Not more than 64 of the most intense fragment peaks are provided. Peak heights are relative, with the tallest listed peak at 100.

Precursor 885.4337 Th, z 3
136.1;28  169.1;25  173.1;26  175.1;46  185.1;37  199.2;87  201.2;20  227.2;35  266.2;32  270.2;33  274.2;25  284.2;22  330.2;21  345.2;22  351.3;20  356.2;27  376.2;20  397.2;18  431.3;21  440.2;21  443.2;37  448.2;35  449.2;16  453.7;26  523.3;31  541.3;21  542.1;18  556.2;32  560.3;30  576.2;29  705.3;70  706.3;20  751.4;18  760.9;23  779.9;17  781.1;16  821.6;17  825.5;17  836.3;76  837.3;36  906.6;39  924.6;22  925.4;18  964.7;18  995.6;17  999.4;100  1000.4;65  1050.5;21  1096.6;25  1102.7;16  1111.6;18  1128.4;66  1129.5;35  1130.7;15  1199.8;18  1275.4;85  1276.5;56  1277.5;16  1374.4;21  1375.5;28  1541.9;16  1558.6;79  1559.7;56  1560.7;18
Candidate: IIEEAPATVATPSVFEYMEQCAVR
Estimated probability: 0.99
Could also be: -
Mods: none; Formula: C117H184N28O38S2; Theoretical neutral mass: 2653.2768 Da; Precursor mass error: +0.9 ppm; Share of listed intensity explained: 63%; Bonds covered: 18 of 23; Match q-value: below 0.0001; Protein: acetyl-CoA carboxylase (LOC108715603, A0A1L8HZX3); Organism: Xenopus laevis; Order taken from the database: E4-A5, P6-T8, P12-S13
Peak identities:
y8	999.4
a2	199.2
y10	1275.4
y13	1558.6
y7	836.3
y6	705.3
y9	1128.4
y8 isotope	1000.4
y13 isotope	1559.7
y10 isotope	1276.5
y1	175.1
y7 isotope	837.3
y9 isotope	1129.5
y4	448.2
b2	227.2
b5	556.2
y5	576.2
imm(Y)	136.1
b3	356.2
y3(2+)	173.1
b11	1096.6
y2	274.2
y3	345.2
b9	924.6
y19(2+)	1050.5
y11	1374.4
y6 isotope	706.3
y13(2+)	779.9
b10	995.6
b8	825.5

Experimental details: organism=Xenopus laevis. Experimental condition: material: egg extract; extract: biotinylated H3.3 N-terminal tail peptide pull-down, streptavidin beads. Digestion of the proteins employed trypsin. The fragmentation method was HCD, and the measurements were made on Orbitrap Fusion. Low-resolution MS/MS; allow 0.5 m/z on fragment masses.